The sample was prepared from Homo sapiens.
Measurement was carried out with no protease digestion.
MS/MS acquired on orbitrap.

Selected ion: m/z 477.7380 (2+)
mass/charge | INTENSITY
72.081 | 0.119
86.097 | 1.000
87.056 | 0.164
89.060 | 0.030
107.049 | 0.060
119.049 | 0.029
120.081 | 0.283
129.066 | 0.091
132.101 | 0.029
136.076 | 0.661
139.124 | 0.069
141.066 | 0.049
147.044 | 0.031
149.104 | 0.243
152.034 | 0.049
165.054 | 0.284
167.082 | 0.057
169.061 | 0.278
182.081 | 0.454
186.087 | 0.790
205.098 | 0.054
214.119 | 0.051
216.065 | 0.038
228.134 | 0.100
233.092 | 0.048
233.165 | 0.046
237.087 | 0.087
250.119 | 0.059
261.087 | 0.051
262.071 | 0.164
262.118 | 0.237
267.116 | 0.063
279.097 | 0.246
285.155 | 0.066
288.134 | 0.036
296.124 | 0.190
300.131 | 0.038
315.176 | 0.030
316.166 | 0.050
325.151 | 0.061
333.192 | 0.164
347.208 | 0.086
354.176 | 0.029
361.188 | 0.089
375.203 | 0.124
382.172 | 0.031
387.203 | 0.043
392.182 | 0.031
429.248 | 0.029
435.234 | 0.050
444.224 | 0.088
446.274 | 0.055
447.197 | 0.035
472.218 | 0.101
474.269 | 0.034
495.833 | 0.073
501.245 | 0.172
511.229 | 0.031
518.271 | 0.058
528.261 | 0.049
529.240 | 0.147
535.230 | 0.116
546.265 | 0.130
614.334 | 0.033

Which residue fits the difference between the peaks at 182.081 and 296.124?
Subtraction gives 114.043, which matches the residue mass of asparagine (N) (114.043).

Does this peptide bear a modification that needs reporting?
Nope.

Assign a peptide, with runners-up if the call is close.
* GQVGGFINY	very strong, 99%

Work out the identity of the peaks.
72.081 (V immonium); 86.097 (L/I immonium); 87.056 (N immonium); 120.081 (F immonium); 136.076 (Y immonium); 169.061 (b2-NH3); 182.081 (y1); 186.087 (b2); 205.098 (int. GF); 214.119 (int. VGG); 228.134 (int. QV); 262.118 (int. GGF); 279.097 (y2-NH3); 285.155 (b3); 296.124 (y2); 325.151 (b4-NH3); 361.188 (int. VGGF); 375.203 (int. FIN); 382.172 (b5-NH3); 392.182 (y3-NH3); 518.271 (a6); 528.261 (b6-H2O); 529.240 (b6-NH3); 546.265 (b6)

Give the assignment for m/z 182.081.
The ion y1 gives the peak at m/z 182.081; it corresponds to the last residue (Y), charge 1+.

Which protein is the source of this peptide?
Centromere-associated protein E (CENPE, Q02224), residues 275 to 283.